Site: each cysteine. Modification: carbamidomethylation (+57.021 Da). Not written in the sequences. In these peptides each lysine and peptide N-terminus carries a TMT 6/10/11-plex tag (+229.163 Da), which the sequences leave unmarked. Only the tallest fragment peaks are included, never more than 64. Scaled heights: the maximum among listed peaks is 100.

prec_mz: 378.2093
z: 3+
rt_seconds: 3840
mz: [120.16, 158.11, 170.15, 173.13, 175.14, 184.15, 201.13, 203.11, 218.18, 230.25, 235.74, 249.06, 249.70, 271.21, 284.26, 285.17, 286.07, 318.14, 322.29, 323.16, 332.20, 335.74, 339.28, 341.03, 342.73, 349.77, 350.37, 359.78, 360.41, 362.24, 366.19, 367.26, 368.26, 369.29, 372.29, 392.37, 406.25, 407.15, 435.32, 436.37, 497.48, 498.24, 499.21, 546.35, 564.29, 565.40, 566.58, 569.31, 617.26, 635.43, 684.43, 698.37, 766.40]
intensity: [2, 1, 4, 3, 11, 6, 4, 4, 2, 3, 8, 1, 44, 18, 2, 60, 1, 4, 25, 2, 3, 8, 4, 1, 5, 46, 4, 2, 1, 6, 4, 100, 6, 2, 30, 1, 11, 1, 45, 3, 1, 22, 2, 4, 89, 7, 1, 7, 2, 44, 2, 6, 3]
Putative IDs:
1. HMAELFR - near certain
Formula: C48[13C]4H82N13[15N]O12S | Error: -0.1 ppm | Intensity explained: 86% | Protein's organism: Paratrimastix pyriformis | Measured neutral mass: 1131.606 Da
Peaks accounted for: b1 at 367.26 | y4 at 564.29 | b3 2+ at 285.17 | b4 2+ at 349.77 | y3 at 435.32 | y5 at 635.43 | b2 2+ at 249.70 | precursor-H2O 3+ at 372.29 | y2 at 322.29 | b2 at 498.24 | y1 at 175.14 | b5 2+ at 406.25 | y4 isotope at 565.40 | b3 at 569.31 | b1 2+ at 184.15 | b1 isotope at 368.26 | b4 at 698.37 | y4-H2O at 546.35 | a1 at 339.28 | y5 2+ at 318.14 | y3 isotope at 436.37 | y6 at 766.40 | Imm-F at 120.16 | b2 isotope at 499.21

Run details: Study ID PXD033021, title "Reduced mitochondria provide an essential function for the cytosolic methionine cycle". The biological source of the sample is Paratrimastix pyriformis. The sample: material: cells; tmt channels: differential centrifugation subcellular fractions (LOPIT). Digestion: trypsin. MS instrument: Orbitrap Fusion | fragmentation: CID. Expect fragment mass errors of up to 0.5 m/z.